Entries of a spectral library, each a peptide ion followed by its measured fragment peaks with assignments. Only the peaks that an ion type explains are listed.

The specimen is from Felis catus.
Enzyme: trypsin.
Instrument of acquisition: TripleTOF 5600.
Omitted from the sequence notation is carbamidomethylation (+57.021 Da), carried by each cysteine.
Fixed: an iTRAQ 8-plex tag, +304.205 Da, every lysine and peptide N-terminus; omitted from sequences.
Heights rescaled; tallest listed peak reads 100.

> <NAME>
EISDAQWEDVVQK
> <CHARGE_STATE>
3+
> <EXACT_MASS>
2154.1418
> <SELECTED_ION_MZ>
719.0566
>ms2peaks
1378.628; 14 = b9
948.494; 61 = b6
820.434; 34 = b5
749.402; 39 = b4
678.446; 33 = y3
634.379; 11 = b3
579.370; 33 = y2
562.342; 13 = y2-NH3
547.346; 22 = b2
519.347; 9 = a2
451.312; 100 = y1
434.256; 75 = b1
305.211; 24 = tag ion
159.094; 83 = W immonium
Match probability: 0.90

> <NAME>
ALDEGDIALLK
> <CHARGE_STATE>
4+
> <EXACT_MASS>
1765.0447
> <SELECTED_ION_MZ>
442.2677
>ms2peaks
905.458; 68 = b6
790.435; 4 = b5
733.410; 6 = b4
677.480; 10 = y3
604.360; 27 = b3
564.399; 44 = y2
489.331; 31 = b2
461.340; 5 = a2
451.315; 100 = y1
376.249; 100 = b1
357.176; 6 = int GDIA
348.252; 10 = a1
305.210; 23 = tag ion
302.097; 12 = int DEG
300.157; 6 = int DIA
284.088; 13 = int DEG-H2O
282.703; 3 = y2^2
Match probability: 0.99